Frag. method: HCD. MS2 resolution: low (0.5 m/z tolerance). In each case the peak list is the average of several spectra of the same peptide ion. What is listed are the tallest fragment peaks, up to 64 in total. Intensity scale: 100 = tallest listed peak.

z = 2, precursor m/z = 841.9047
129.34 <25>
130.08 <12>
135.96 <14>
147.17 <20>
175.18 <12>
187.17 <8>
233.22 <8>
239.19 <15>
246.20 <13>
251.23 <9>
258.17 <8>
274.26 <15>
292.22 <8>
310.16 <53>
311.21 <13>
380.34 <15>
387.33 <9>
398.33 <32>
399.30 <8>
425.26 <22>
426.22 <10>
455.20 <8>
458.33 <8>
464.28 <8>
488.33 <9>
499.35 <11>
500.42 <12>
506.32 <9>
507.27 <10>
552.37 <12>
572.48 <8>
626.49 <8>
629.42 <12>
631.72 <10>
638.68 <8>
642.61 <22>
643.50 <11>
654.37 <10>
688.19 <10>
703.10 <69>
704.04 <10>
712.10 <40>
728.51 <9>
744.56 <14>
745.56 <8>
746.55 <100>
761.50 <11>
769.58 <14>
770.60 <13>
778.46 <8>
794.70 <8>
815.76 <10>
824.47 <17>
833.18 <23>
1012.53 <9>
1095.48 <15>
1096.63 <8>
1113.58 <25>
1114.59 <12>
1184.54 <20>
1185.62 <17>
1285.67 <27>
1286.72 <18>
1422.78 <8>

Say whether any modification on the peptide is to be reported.
No, none to report.

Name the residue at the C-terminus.
Lysine, written K.

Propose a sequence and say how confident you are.
FIHTATNESGTVDYK (99%)

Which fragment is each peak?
[(147.17, "y(1)"), (310.16, "y(2)"), (425.26, "y(3)"), (769.58, "y(7)"), (1012.53, "y(9)"), (1113.58, "y(10)"), (1184.54, "y(11)"), (1285.67, "y(12)"), (1422.78, "y(13)"), (712.10, "y(13)++"), (398.33, "b(3)"), (499.35, "b(4)"), (130.08, "y(1)-NH3"), (292.22, "y(2)-H2O"), (506.32, "y(4)-H2O"), (703.10, "y(13)-H2O++"), (380.34, "b(3)-H2O"), (552.37, "b(5)-H2O"), (233.22, "a(2)"), (833.18, "precursor-H2O++"), (399.30, "b(3) isotope"), (1114.59, "y(10) isotope"), (1185.62, "y(11) isotope"), (1286.72, "y(12) isotope")]